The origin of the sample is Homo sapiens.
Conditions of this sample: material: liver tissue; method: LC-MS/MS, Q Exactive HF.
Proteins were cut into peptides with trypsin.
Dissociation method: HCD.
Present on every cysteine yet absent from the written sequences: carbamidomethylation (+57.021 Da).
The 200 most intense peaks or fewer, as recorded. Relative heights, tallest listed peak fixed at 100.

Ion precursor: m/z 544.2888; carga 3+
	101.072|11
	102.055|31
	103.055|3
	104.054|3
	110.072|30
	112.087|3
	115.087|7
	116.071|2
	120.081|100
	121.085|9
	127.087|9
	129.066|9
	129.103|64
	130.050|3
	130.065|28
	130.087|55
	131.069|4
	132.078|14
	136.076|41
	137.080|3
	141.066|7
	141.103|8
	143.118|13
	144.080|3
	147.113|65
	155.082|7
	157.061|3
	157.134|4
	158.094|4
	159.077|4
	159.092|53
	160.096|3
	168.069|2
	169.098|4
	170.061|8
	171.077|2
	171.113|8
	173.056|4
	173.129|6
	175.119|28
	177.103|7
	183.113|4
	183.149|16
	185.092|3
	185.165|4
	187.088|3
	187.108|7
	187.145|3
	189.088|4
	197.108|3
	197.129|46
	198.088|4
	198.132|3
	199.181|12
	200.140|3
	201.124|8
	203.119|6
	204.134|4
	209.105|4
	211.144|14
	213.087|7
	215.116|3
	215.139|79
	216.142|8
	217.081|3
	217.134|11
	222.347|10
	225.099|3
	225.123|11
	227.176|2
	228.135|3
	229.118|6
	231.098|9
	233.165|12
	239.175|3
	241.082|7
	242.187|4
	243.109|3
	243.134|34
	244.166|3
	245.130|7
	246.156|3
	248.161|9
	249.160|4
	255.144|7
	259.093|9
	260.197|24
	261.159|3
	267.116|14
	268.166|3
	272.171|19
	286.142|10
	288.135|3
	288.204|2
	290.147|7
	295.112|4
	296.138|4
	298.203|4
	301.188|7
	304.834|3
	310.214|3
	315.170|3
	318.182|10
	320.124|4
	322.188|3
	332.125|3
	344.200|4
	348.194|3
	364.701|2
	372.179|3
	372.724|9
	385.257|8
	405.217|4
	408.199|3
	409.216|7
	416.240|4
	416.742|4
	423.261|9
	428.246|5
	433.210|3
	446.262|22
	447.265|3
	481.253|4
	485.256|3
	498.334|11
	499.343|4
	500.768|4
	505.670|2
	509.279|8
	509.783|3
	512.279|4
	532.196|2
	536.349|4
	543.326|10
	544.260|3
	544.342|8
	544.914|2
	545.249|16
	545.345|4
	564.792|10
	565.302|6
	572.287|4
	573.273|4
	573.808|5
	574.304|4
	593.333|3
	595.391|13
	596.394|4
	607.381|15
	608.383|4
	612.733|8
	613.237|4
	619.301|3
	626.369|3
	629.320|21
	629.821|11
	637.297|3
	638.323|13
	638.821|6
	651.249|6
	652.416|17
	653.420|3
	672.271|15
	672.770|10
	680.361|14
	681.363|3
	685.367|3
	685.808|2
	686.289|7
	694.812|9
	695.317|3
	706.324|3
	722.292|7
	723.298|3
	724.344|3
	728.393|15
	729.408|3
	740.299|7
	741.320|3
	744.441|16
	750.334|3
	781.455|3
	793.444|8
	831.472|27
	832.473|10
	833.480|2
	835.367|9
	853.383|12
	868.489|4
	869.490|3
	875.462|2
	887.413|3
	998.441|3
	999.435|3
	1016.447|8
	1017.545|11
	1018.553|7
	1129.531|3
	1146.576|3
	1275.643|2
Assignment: ELIEEWSHALYLK
Est. probability: 0.99
Modifications: none
Chemical formula: C77H115N17O22
Precursor error: +2.6 ppm
Cleavages seen: 11 of 12
Protein: RNA-binding protein 43 (RBM43, Q6ZSC3)
Position in protein: 278-290
Organism: Homo sapiens
Stretches of unproven order: E1-L2
Interpreted peaks:
a1 102.055
imm H 110.072
y1-H2O 129.103
y1-NH3 130.087
imm Y 136.076
imm Y+i 137.080
y1 147.113
imm W 159.092
imm W+i 160.096
a2 215.139
a2+i 216.142
b2-H2O 225.123
y2-H2O 242.187
b2 243.134
y2 260.197
int. SHA 296.138
int. HAL 322.188
int. ALY 348.194
int. IEE 372.179
y6²⁺ 372.724
y7²⁺ 416.240
y7²⁺+i 416.742
y3 423.261
b4 485.256
y8-NH3²⁺ 500.768
y8²⁺ 509.279
y8²⁺+i 509.783
y4 536.349
y9-H2O²⁺ 564.792
y5 607.381
y5+i 608.383
y10-H2O²⁺ 629.320
y10-H2O²⁺+i 629.821
y10²⁺ 638.323
y10²⁺+i 638.821
y6 744.441
y7 831.472
y7+i 832.473
y7+2i 833.480
b7 887.413
y8 1017.545
y8+i 1018.553
y10 1275.643